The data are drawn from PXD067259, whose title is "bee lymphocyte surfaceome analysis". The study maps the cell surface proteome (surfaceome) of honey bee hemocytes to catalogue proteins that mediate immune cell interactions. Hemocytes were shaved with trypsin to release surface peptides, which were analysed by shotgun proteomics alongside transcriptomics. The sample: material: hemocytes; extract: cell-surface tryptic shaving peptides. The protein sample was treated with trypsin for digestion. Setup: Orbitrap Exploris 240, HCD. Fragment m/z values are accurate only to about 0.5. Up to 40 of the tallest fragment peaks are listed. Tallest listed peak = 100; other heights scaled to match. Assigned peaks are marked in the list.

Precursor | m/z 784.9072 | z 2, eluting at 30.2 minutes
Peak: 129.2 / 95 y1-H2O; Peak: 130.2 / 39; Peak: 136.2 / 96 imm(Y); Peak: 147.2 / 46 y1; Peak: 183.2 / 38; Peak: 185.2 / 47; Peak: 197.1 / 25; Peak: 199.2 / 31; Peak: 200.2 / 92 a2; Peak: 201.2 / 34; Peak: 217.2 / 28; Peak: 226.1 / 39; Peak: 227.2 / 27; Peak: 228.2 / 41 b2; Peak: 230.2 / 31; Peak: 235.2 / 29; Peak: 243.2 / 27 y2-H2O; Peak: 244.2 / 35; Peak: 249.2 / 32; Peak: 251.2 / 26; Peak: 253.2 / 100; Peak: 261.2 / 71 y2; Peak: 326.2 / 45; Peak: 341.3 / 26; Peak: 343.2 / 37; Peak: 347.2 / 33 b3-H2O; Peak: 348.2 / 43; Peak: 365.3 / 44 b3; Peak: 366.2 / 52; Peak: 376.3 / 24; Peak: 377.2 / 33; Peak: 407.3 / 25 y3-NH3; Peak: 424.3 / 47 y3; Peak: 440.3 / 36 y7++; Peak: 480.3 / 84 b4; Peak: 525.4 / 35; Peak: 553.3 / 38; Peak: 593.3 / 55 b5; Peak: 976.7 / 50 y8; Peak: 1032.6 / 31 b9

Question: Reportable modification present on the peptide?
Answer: Negative.

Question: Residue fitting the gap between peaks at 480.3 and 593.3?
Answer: A residue mass of 113.1, that of leucine or isoleucine (L/I), matches the observed gap of 113.0.

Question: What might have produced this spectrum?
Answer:
#1 NIHDLPIDNIYNK (99%)

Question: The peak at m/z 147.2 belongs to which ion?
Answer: Peak at m/z 147.2, assigned y1: the last residue (K), charge 1+.

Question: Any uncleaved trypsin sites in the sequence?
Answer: No site was missed.

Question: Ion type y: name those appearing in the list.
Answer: y1, y2, y3, y7 and y8.

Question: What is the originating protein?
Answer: Bee antiviral protein-1 (bap-1, A0A222LPT2), residues 308 to 320 (shared; other genes: 1).